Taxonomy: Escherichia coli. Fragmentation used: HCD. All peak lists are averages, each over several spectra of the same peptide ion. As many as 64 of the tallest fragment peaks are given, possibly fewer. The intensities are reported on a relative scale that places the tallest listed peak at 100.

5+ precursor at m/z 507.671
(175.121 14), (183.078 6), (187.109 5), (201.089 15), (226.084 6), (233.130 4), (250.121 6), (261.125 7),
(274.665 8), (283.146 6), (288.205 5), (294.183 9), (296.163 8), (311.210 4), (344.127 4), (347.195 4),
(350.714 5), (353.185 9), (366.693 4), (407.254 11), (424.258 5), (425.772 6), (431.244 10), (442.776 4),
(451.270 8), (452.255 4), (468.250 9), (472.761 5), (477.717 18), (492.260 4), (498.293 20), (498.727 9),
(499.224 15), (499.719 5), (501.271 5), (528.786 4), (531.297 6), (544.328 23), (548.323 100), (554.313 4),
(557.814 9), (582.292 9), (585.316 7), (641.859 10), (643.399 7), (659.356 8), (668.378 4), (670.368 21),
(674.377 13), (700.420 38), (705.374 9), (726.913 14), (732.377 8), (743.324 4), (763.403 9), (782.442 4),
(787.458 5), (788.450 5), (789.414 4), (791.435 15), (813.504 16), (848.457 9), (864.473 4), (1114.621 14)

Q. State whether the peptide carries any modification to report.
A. No, none.

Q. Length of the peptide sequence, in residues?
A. 23 amino acid residues.

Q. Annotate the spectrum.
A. 548.323 y4, 670.368 b14(2+), 791.435 b16(2+), 726.913 b15(2+), 1114.621 b11, 175.121 y1, 641.859 b13(2+), 582.292 int. PAGLEN, 557.814 b11(2+), 848.457 b17(2+), 468.250 int. PAGLE, 659.356 y5-17, 274.665 y4(2+), 451.270 y3, 531.297 y4-17, 501.271 b10(2+), 288.205 y2, 492.260 b10-18(2+), 864.473 b9

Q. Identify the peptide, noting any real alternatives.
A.
- GLSGGNKIHHIPAGLENYQPYIR [confident]

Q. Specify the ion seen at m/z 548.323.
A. What appears at m/z 548.323 is y4, namely the last 4 residues (PYIR), charge 1+.

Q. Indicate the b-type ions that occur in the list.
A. b9, b10, b11, b13, b14, b15, b16 and b17.